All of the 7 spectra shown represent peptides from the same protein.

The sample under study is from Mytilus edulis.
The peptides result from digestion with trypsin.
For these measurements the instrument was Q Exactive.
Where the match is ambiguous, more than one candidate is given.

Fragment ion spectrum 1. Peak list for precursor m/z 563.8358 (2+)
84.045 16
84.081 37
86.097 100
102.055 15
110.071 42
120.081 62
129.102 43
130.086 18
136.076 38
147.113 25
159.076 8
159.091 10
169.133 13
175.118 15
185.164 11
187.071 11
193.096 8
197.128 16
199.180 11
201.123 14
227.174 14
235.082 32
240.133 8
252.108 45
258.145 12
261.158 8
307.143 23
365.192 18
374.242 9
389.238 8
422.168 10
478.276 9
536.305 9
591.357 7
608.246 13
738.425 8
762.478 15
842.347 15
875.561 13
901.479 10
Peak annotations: 86.097 = imm(L/I), 120.081 = imm(F), 252.108 = b2+, 129.102 = y1-H2O+, 110.071 = imm(H), 84.081 = imm(K-NH3), 235.082 = b2-NH3+, 147.113 = y1+, 130.086 = y1-NH3+, 365.192 = b3+, 84.045 = imm(E-H2O), 102.055 = imm(E), 762.478 = y6+, 227.174 = int IL, 875.561 = y7+, 258.145 = y2-H2O+, 199.180 = int IL-CO, 536.305 = y4+, 374.242 = int LLF, 478.276 = b4+, 738.425 = b6+, 261.158 = int LF, 389.238 = y3+, 591.357 = b5+
Candidates, best first:
1) NHILLFLEK - very high

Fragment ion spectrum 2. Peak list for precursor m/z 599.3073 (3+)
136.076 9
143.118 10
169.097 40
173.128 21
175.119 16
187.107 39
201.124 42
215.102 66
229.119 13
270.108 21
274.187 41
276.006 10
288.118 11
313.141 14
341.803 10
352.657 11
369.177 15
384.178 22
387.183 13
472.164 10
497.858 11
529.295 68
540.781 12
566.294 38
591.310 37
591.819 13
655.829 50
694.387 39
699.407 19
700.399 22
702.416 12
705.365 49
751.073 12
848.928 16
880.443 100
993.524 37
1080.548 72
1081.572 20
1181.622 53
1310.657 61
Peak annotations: 880.443 = y7+, 1080.548 = y9+, 215.102 = b2+, 1310.657 = y11+, 1181.622 = y10+, 655.829 = y11++, 705.365 = y12++, 201.124 = int TV, 274.187 = y2+, 694.387 = y5+, 187.107 = a2+, 566.294 = y4+, 591.310 = y10++, 993.524 = y8+, 173.128 = int TV-CO, 270.108 = int DAT-H2O, 848.928 = y15++, 175.119 = y1+, 369.177 = b4-H2O+, 229.119 = int VE, 387.183 = b4+, 540.781 = y9++, 288.118 = int DAT, 136.076 = imm(Y)
Candidates, best first:
1) VDATVETSLGEKYEVR - very high

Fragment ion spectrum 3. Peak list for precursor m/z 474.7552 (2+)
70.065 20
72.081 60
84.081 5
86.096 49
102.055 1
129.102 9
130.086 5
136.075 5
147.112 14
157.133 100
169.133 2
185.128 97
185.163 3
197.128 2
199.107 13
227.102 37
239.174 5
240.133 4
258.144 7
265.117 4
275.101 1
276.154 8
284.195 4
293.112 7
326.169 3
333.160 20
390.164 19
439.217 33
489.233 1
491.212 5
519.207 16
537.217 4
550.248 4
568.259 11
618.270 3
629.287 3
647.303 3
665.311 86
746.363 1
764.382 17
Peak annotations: 157.133 = a2+, 185.128 = b2+, 665.311 = y5+, 72.081 = imm(V), 86.096 = imm(L/I), 227.102 = int PE, 439.217 = y3+, 333.160 = y5++, 70.065 = imm(P), 390.164 = int PEY, 764.382 = y6+, 519.207 = int PEYE, 147.112 = y1+, 199.107 = int PE-CO, 568.259 = y4+, 129.102 = y1-H2O+, 276.154 = y2+, 293.112 = int EY, 258.144 = y2-H2O+, 136.075 = imm(Y), 84.081 = imm(K-NH3), 130.086 = y1-NH3+, 265.117 = int EY-CO, 550.248 = y4-H2O+, 284.195 = b3+, 326.169 = int VPE, 647.303 = y5-H2O+, 169.133 = int VP-CO, 197.128 = int VP, 746.363 = y6-H2O+, 102.055 = imm(E), 275.101 = int EY-H2O, 489.233 = int VPEY
Candidates, best first:
1) ALVPEYEK - very high

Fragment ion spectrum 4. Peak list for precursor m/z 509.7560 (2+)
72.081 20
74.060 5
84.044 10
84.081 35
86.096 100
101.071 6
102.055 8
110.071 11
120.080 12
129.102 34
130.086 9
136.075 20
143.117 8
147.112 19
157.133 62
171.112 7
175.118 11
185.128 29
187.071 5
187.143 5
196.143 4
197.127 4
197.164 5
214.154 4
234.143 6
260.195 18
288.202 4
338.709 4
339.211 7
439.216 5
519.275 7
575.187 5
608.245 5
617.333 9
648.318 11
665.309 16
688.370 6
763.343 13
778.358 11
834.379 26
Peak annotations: 86.096 = imm(L/I), 157.133 = a2+, 84.081 = imm(K-NH3), 129.102 = y1-H2O+, 185.128 = b2+, 834.379 = y8+, 147.112 = y1+, 260.195 = y2+, 763.343 = y7+, 648.318 = y6+, 84.044 = imm(E-H2O), 130.086 = y1-NH3+, 102.055 = imm(E), 519.275 = y5+, 187.071 = int AD
Candidates, best first:
1) ALADEGSDIK - very high

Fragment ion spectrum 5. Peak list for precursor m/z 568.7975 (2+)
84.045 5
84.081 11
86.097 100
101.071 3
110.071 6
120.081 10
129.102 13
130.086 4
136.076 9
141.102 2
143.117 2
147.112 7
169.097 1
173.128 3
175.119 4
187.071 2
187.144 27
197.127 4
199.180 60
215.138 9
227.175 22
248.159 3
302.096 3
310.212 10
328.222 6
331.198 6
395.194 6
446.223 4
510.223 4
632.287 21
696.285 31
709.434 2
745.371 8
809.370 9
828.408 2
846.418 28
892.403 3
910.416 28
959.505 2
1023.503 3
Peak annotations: 86.097 = imm(L/I), 199.180 = a2+, 696.285 = y6+, 846.418 = y8-CH4SO+, 910.416 = y8+, 187.144 = int IT-CO, 227.175 = b2+, 632.287 = y6-CH4SO+, 129.102 = y1-H2O+, 84.081 = imm(K-NH3), 310.212 = b3-H2O+, 809.370 = y7+, 215.138 = int IT, 745.371 = y7-CH4SO+, 147.112 = y1+, 395.194 = y3+, 331.198 = y3-CH4SO+, 328.222 = b3+, 84.045 = imm(E-H2O), 510.223 = y4+, 130.086 = y1-NH3+, 197.127 = int IT-H2O, 446.223 = y4-CH4SO+, 248.159 = y2+, 1023.503 = y9+, 302.096 = int GED, 892.403 = y8-H2O+, 187.071 = int GE, 959.505 = y9-CH4SO+
Candidates, best first:
1) LITLGEDM(+15.99)TK - very high

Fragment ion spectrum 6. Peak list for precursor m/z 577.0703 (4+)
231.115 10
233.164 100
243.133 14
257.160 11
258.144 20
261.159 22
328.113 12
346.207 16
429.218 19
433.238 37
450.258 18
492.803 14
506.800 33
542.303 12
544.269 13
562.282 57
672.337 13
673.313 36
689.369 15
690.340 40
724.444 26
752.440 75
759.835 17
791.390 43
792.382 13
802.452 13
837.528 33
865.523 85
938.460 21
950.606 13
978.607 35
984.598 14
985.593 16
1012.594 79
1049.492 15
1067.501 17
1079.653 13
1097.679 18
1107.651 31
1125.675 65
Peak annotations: 233.164 = a2+, 1012.594 = b9+, 1125.675 = b10+, 562.282 = y5+, 791.390 = y7+, 690.340 = y6+, 433.238 = y4+, 673.313 = y6-NH3+, 506.800 = b9++, 1107.651 = b10-H2O+, 261.159 = b2+, 938.460 = y8+, 258.144 = y2-NH3+, 429.218 = int SANR, 1097.679 = a10+, 450.258 = b8++, 1067.501 = y9+, 985.593 = a9+ M+1, 346.207 = y3+, 689.369 = b6+, 1049.492 = y9-H2O+, 243.133 = int IE, 984.598 = a9+, 544.269 = y5-H2O+, 802.452 = b7+, 672.337 = b6-NH3+, 257.160 = y2-H2O+
Candidates, best first:
1) FISANRLPLIIEFTQESAQK - very high

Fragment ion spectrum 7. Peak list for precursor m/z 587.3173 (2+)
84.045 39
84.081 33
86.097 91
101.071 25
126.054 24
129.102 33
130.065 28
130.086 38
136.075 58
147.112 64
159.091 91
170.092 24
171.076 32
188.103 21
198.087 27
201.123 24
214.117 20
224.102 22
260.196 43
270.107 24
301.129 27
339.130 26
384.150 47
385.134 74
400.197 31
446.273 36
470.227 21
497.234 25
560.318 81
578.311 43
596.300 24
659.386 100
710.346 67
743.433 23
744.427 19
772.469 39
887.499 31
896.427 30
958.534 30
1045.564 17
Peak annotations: 659.386 = y5+, 86.097 = imm(L/I), 159.091 = imm(W), 560.318 = y4+, 385.134 = b4-NH3+, 710.346 = b7-H2O+, 147.112 = y1+, 384.150 = b4-H2O+, 578.311 = prec-H2O++, 260.196 = y2+, 772.469 = y6+, 84.045 = imm(Q-NH3), 130.086 = y1-NH3+, 446.273 = y3+, 129.102 = y1-H2O+, 84.081 = imm(K-NH3), 887.499 = y7+, 400.197 = int VNW, 958.534 = y8+, 896.427 = b8-H2O+, 198.087 = b2-H2O+, 301.129 = int NW, 497.234 = b5-H2O+, 101.071 = a1+, 270.107 = b3-NH3+, 596.300 = b6-H2O+, 188.103 = a2+, 214.117 = int VN, 1045.564 = y9+
Candidates, best first:
1) QSADIVNWLK - very high

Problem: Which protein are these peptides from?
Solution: Protein disulfide-isomerase (MEDL_49254, A0A8S3TYR7).

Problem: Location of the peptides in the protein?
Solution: ALVPEYEK (57-64), ALADEGSDIK (68-77), VDATVETSLGEKYEVR (81-96), QSADIVNWLK (117-126), FISANRLPLIIEFTQESAQK (224-243), NHILLFLEK (251-259), LITLGEDMTK (313-322).

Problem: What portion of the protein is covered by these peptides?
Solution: Coverage: 83 of 497 residues, 17%.